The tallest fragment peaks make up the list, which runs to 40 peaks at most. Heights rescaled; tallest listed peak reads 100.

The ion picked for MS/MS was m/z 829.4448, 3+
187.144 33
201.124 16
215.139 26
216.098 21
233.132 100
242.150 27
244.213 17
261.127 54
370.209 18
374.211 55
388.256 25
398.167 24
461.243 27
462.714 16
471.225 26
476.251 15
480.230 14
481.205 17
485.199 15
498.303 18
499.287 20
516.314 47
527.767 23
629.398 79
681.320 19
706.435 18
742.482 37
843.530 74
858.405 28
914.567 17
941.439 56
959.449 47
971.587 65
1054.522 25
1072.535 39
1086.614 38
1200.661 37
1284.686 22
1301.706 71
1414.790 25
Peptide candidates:
#1 M(+15.99)IISPNGETIITNDGATIIQQLK | 0.99
Modifications: oxidation on M1
Calculated monoisotopic mass: 2485.3098 Da
Mass error: +1.1 ppm
Share of listed intensity explained: 87%
Cleavages seen: 16 of 22
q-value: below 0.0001
Peak annotations: int. TI-CO 187.144; int. IS 201.124; int. TI 215.139; int. TN 216.098; a2+ 233.132; int. IQ 242.150; b2+ 261.127; int. IQQ 370.209; b3+ 374.211; y3+ 388.256; int. PNGE 398.167; b4+ 461.243; y4-H2O+ 498.303; y4-NH3+ 499.287; y4+ 516.314; y5+ 629.398; y6+ 742.482; y7+ 843.530; b8+ 858.405; y8+ 914.567; b9-H2O+ 941.439; b9+ 959.449; y9+ 971.587; b10-H2O+ 1054.522; b10+ 1072.535; y10+ 1086.614; y11+ 1200.661; y12-NH3+ 1284.686; y12+ 1301.706; y13+ 1414.790

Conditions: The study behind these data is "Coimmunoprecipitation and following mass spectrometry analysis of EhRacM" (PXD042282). Sample: Entamoeba histolytica HM-1:IMSS. Experimental condition: strain: HM-1:IMSS; material: trophozoites; genotype: HA-EhRacM overexpression; treatment: DSP crosslinking; medium: BIS medium; extract: anti-HA co-immunoprecipitation eluate. The protein sample was treated with trypsin for digestion. Instrument | Orbitrap Fusion Lumos.